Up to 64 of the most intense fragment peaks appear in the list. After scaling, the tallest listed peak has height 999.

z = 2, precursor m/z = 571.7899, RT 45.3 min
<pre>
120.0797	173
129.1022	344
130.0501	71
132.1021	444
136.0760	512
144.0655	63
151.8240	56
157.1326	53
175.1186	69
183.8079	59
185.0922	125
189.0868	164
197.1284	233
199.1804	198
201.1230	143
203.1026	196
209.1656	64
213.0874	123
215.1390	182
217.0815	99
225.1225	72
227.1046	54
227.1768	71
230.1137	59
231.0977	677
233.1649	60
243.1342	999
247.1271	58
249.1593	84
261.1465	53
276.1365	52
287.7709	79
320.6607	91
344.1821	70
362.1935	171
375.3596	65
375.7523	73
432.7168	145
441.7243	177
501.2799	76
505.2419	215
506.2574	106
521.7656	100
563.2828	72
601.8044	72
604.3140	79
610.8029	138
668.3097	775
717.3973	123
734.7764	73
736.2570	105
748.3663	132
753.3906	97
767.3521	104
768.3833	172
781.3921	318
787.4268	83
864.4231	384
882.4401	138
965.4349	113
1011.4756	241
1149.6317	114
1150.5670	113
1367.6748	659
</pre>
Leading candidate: KM[Oxidation]TQYITEL
Reliability: almost certain
Elemental formula: C50H83N11O17S
Mass error: -3.2 ppm
Bond coverage: 6 of 8
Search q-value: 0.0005
Protein match: Aryl hydrocarbon receptor nuclear translocator 2 (ARNT2, Q9HBZ2)
Measured neutral mass: 1141.565 Da
Peak annotations:
132.1021 → y1
261.1465 → y2
362.1935 → y3
276.1365 → b2
505.2419 → b4
668.3097 → b5
781.3921 → b6
882.4401 → b7
441.7243 → b7++
1011.4756 → b8
243.1342 → y2-H2O
344.1821 → y3-H2O
604.3140 → b5-CH4SO
717.3973 → b6-CH4SO
864.4231 → b7-H2O
432.7168 → b7-H2O++
563.2828 → p-NH3++
197.1284 → internal-IT-H2O
203.1026 → internal-TE-CO
213.0874 → internal-TE-H2O
215.1390 → internal-IT
230.1137 → internal-TQ
231.0977 → internal-TE
136.0760 → immonium Y

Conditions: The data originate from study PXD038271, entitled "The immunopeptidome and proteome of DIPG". The sample was prepared from Homo sapiens. A protease was not used on the sample before the peptides were measured.